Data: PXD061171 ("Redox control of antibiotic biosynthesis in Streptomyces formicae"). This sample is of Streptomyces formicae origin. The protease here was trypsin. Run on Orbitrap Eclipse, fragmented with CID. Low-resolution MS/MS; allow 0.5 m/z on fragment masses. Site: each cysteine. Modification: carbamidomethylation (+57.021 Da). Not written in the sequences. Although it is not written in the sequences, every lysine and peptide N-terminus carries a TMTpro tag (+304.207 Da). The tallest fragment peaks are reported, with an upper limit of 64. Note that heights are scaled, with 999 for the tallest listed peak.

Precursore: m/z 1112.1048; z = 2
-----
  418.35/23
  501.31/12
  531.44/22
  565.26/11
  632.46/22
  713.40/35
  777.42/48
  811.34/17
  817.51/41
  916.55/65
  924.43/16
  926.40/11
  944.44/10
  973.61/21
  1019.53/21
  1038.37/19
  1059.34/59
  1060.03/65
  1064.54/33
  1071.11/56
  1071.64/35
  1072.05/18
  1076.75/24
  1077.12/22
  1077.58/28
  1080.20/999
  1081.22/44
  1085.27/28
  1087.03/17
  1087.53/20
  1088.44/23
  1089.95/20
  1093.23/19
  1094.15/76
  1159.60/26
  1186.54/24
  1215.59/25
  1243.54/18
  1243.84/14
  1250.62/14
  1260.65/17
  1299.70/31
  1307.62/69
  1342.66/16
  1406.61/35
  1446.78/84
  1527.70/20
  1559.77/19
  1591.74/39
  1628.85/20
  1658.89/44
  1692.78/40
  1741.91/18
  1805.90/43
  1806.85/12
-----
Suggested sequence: LLTGQVGGETADLVSGM[Oxidation]VR (prob. 0.99)
Formula: C88[13C]7H164N24[15N]2O32S
Precursor error: +2.2 ppm
Bond coverage: 9 of 18
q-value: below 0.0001
Source protein: ATP synthase subunit delta (atpH, A0A291QG59)
Species: Streptomyces formicae
Precursor neutral mass: 2222.195 Da
Stretches of unproven order: G4-Q5, G8-E9, T10-D12, L13-V14, S15-R19
Peak assignments:
418.35,b1
531.44,b2
565.26,y5
632.46,b3
777.42,y7
817.51,b5
916.55,b6
973.61,b7
1064.54,y10
1159.60,b9
1307.62,y13
1406.61,y14
1446.78,b12
1591.74,y16
1658.89,b14
1692.78,y17
1805.90,y18
1806.85,y18 isotope